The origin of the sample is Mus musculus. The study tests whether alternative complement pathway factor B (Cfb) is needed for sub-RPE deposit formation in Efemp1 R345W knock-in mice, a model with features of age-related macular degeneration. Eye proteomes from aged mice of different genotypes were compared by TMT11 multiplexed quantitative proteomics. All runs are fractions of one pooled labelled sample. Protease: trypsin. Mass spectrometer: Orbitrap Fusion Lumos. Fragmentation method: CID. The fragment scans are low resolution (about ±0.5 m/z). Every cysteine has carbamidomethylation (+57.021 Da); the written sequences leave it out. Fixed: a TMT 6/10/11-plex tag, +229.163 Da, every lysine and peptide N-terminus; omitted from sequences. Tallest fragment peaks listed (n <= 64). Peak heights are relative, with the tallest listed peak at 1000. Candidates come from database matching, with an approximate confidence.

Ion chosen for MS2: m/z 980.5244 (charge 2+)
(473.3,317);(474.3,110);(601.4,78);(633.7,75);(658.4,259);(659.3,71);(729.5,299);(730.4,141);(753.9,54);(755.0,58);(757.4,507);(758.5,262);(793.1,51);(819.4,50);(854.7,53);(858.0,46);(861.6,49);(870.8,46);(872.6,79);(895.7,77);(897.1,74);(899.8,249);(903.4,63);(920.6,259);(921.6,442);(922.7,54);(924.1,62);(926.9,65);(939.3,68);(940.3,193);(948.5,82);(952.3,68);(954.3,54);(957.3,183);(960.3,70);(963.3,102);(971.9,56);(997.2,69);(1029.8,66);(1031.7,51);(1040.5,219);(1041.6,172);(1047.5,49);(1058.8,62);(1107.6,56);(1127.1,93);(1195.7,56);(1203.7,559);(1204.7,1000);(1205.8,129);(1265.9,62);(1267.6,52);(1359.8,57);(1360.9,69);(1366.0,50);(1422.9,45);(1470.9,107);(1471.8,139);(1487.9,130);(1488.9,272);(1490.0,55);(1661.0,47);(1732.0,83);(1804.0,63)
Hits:
1) AGDQGVPGEPGAVGPLGPR (fairly confident, 90%)
PTMs: only the fixed ones | Calculated mass: 1959.0377 Da | Precursor mass error: -1.7 ppm | Explained intensity: 41% | Bond coverage: 5 of 18 | Protein: Collagen alpha-2(V) chain (Col5a2, Q3U962) | Protein positions: 690-708 | Order not fixed by the main ion series: A1-D3, P7-E9, P10-R19
Peak assignments:
(473.3,317) [b3];(474.3,110) [b3 M+1];(601.4,78) [b4];(633.7,75) [unassigned];(658.4,259) [b5];(659.3,71) [b5 M+1];(729.5,299) [a6];(730.4,141) [unassigned];(753.9,54) [unassigned];(755.0,58) [unassigned];(757.4,507) [b6];(758.5,262) [b6 M+1];(793.1,51) [unassigned];(819.4,50) [unassigned];(854.7,53) [unassigned];(858.0,46) [unassigned];(861.6,49) [unassigned];(870.8,46) [unassigned];(872.6,79) [unassigned];(895.7,77) [unassigned];(897.1,74) [unassigned];(899.8,249) [unassigned];(903.4,63) [unassigned];(920.6,259) [y10];(921.6,442) [unassigned];(922.7,54) [unassigned];(924.1,62) [unassigned];(926.9,65) [unassigned];(939.3,68) [unassigned];(940.3,193) [unassigned];(948.5,82) [unassigned];(952.3,68) [unassigned];(954.3,54) [unassigned];(957.3,183) [unassigned];(960.3,70) [unassigned];(963.3,102) [unassigned];(971.9,56) [unassigned];(997.2,69) [unassigned];(1029.8,66) [unassigned];(1031.7,51) [y11-18];(1040.5,219) [b9];(1041.6,172) [b9 M+1];(1047.5,49) [unassigned];(1058.8,62) [unassigned];(1107.6,56) [unassigned];(1127.1,93) [unassigned];(1195.7,56) [unassigned];(1203.7,559) [y13];(1204.7,1000) [unassigned];(1205.8,129) [unassigned];(1265.9,62) [unassigned];(1267.6,52) [unassigned];(1359.8,57) [y15];(1360.9,69) [unassigned];(1366.0,50) [unassigned];(1422.9,45) [unassigned];(1470.9,107) [y16-17];(1471.8,139) [unassigned];(1487.9,130) [y16];(1488.9,272) [unassigned];(1490.0,55) [unassigned];(1661.0,47) [a17];(1732.0,83) [unassigned];(1804.0,63) [unassigned]